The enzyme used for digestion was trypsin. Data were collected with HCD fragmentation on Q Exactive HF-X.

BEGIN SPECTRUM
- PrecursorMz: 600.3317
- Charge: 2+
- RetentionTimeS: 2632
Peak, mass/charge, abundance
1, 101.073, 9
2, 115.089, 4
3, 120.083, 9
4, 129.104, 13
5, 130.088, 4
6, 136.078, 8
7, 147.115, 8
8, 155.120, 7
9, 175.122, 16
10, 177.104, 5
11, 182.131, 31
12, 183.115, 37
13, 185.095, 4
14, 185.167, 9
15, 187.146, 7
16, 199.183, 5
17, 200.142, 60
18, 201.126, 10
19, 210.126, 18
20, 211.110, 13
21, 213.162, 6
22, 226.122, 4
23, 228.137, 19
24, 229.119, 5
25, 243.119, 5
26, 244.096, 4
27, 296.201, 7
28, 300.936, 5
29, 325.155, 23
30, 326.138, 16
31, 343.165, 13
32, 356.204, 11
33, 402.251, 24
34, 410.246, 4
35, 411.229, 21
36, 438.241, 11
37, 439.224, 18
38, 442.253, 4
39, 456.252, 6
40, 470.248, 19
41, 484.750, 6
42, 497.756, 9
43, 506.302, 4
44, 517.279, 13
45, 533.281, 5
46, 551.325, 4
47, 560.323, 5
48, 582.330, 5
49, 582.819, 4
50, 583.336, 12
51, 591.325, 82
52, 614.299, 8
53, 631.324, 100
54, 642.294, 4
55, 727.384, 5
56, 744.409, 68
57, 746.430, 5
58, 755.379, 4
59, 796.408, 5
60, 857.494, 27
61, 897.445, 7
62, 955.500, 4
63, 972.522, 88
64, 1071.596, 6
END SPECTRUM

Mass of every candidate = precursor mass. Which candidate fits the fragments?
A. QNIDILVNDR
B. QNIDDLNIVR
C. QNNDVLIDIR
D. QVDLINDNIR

Answer: D (QVDLINDNIR). Matched fragment ions of the b and y series: 2 for A, 2 for B, 2 for C and 11 for D.

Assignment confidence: confident, 99%
Fragment ions: 631.324 y5 | 972.522 y8 | 591.325 precursor-H2O(2+) | 744.409 y6 | 200.142 a2 | 857.494 y7 | 402.251 y3 | 325.155 b3-H2O | 228.137 b2 | 210.126 b2-H2O | 439.224 b4-NH3 | 175.122 y1 | 326.138 b3-NH3 | 343.165 b3 | 211.110 b2-NH3 | 517.279 y4 | 438.241 b4-H2O | 201.126 DL-CO internal | 101.073 a1 | 614.299 y5-NH3 | 456.252 b4 | 1071.596 y9 | 229.119 DL internal | 727.384 y6-NH3 | 955.500 y8-NH3 | 551.325 b5-H2O